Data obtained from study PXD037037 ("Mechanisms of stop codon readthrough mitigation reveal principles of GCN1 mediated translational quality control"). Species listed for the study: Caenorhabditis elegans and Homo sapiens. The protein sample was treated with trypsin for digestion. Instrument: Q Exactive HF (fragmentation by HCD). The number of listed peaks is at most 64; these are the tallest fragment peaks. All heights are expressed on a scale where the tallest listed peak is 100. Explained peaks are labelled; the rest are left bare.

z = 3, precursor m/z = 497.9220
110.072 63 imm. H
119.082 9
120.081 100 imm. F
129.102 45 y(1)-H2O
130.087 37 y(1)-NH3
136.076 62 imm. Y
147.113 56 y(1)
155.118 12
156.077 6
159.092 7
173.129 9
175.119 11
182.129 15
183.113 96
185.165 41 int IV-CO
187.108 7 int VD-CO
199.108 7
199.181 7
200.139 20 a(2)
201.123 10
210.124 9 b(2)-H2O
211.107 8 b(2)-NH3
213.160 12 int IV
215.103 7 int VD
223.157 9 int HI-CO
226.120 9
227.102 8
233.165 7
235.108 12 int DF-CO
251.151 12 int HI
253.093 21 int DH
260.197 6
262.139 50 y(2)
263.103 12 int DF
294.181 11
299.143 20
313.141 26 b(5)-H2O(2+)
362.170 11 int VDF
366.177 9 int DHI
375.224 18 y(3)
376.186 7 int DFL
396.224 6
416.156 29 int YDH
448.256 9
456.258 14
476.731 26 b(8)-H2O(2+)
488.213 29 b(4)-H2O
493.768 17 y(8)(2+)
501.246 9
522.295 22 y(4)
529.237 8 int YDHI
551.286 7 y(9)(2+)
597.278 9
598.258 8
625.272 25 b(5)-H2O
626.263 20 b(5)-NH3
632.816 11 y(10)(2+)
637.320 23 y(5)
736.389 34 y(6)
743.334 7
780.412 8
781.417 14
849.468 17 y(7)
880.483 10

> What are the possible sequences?
* QVYDHIVDFLDK, 99%

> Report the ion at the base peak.
The peak at m/z 120.081 is the ion imm. F, which here means the immonium ion of phenylalanine.